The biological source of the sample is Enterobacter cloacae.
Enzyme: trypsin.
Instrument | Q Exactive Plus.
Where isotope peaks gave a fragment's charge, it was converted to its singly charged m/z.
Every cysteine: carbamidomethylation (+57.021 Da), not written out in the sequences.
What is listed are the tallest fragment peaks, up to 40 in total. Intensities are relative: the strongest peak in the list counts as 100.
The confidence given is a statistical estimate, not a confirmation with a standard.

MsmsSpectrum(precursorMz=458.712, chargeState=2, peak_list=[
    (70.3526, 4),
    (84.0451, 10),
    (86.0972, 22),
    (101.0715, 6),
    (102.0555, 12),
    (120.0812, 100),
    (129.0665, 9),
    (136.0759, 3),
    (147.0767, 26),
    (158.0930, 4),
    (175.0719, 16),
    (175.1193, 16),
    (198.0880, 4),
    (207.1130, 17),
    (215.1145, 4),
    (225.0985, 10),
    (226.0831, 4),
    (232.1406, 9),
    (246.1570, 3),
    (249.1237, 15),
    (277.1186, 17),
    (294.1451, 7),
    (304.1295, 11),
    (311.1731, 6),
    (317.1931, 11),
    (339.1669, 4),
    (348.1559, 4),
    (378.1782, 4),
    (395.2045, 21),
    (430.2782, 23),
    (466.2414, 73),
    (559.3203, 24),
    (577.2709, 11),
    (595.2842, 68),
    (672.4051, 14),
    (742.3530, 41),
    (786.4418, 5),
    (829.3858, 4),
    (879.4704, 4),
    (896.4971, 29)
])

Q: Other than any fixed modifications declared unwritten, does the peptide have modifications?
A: The answer is no.

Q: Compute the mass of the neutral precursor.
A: Multiplying (m/z − 1.00728) by 2 gives a neutral mass of 915.409 Da.

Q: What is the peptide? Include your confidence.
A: SSFEAYGR
Posterior probability: 99%

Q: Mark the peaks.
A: 175.1193 -> y1 | 232.1406 -> y2 | 395.2045 -> y3 | 466.2414 -> y4 | 595.2842 -> y5 | 742.3530 -> y6 | 829.3858 -> y7 | 175.0719 -> b2 | 158.0930 -> y1-NH3 | 215.1145 -> y2-NH3 | 378.1782 -> y3-NH3 | 577.2709 -> y5-H2O | 304.1295 -> b3-H2O | 147.0767 -> a2 | 294.1451 -> a3 | 249.1237 -> int. FE-CO | 277.1186 -> int. FE | 348.1559 -> int. FEA | 84.0451 -> imm(E-H2O) | 102.0555 -> imm(E) | 120.0812 -> imm(F) | 136.0759 -> imm(Y)

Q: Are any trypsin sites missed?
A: No, none.

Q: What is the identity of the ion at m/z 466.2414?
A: The ion y4 accounts for m/z 466.2414: the last 4 residues (AYGR), charge 1+.